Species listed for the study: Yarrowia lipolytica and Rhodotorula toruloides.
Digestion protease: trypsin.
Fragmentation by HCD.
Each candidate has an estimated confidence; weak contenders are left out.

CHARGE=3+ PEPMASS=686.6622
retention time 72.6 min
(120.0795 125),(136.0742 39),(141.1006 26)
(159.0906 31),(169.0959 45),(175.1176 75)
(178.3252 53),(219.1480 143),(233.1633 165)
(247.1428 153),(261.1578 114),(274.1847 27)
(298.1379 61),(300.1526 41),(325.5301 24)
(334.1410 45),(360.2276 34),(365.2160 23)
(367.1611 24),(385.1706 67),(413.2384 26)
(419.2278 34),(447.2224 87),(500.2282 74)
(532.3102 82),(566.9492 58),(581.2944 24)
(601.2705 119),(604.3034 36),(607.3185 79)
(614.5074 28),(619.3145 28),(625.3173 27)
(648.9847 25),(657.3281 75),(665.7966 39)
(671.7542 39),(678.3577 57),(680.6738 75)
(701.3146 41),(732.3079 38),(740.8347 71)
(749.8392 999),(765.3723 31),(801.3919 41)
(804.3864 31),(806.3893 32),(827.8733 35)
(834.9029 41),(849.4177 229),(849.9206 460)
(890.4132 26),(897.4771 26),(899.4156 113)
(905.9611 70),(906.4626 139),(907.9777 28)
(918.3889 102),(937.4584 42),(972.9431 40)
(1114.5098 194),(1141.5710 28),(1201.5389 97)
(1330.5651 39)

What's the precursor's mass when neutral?
2056.965 Da [(m/z − 1.00728) × 3].

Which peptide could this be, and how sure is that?
LFEGLPAESPVWMSHSDR [very strong]

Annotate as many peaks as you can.
175.1176 [y1+], 601.2705 [y5+], 732.3079 [y6+], 918.3889 [y7+], 1114.5098 [y9+], 1201.5389 [y10+], 665.7966 [y11++], 701.3146 [y12++], 749.8392 [y13++], 806.3893 [y14++], 834.9029 [y15++], 899.4156 [y16++], 972.9431 [y17++], 261.1578 [b2+], 447.2224 [b4+], 500.2282 [y8-H2O++], 740.8347 [y13-H2O++], 890.4132 [y16-H2O++], 233.1633 [a2+], 419.2278 [a4+], 141.1006 [int. PA-CO], 169.0959 [int. PA], 298.1379 [int. PAE], 300.1526 [int. EGL], 334.1410 [int. FEG], 385.1706 [int. PAES], 581.2944 [int. PAESPV], 120.0795 [F immonium], 159.0906 [W immonium]

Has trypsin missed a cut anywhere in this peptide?
None were missed.